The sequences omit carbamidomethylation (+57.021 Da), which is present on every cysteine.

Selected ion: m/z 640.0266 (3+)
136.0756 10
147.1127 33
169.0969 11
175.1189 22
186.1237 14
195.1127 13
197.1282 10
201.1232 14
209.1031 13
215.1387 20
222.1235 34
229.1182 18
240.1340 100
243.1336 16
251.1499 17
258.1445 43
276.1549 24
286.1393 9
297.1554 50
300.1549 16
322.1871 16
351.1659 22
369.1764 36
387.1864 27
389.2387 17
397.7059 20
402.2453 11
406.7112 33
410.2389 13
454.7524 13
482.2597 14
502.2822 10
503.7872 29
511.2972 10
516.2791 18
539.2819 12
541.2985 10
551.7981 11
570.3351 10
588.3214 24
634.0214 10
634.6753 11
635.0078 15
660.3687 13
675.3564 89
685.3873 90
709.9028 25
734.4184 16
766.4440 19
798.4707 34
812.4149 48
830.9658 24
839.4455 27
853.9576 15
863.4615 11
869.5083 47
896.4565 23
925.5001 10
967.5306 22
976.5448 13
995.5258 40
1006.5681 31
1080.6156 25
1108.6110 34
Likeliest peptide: EKEIVEALHALPAQIEK
Probability: 99%
Modified residues: none
Molecular formula: C86H144N22O27
Theoretical neutral mass: 1917.0571 Da
Error: +0.4 ppm
Share of listed intensity explained: 57%
Bonds covered: 11 of 16
Protein's organism: Aliivibrio salmonicida
Order not shown by the fragments: E1-K2, E6-L8, P12-Q14
What each peak is: y1 at 147.1127, y2 at 276.1549, y3 at 389.2387, y6 at 685.3873, y7 at 798.4707, y8 at 869.5083, y9 at 1006.5681, y9 2+ at 503.7872, y12 2+ at 660.3687, y13 2+ at 709.9028, y14 2+ at 766.4440, y14 3+ at 511.2972, y15 2+ at 830.9658, b2 at 258.1445, b3 at 387.1864, b2-H2O at 240.1340, b3-H2O at 369.1764, b4-H2O at 482.2597, b9-H2O 2+ at 516.2791, b10-H2O 2+ at 551.7981, parent-H2O 3+ at 634.0214, internal PA at 169.0969, internal VE-CO at 201.1232, internal HA at 209.1031, internal EI-CO at 215.1387, internal VE at 229.1182, internal EI at 243.1336, internal LH at 251.1499, internal PAQ at 297.1554, internal VEA at 300.1549, internal ALH at 322.1871, internal LPAQ at 410.2389, internal PAQIE at 539.2819
Probable second peptide in the scan: GGVSLRPGDGVIHSWLNR/3 at m/z 640.68, with y1 at 175.1189, y3 at 402.2453, b6 at 570.3351, y4 at 588.3214, y5 at 675.3564, y6 at 812.4149, b10 at 896.4565, y7 at 925.5001, b11 at 995.5258, b12 at 1108.6110

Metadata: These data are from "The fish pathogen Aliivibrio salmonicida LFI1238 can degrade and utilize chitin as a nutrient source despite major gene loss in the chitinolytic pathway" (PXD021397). The sample was prepared from Aliivibrio salmonicida LFI1238. Recorded for this sample: strain: LFI1238; medium: minimal medium with 1% beta-chitin as sole carbon source; time: mid-exponential phase. Enzyme used for proteolysis: trypsin. Peptides were fragmented with HCD and the spectra were recorded on Q Exactive.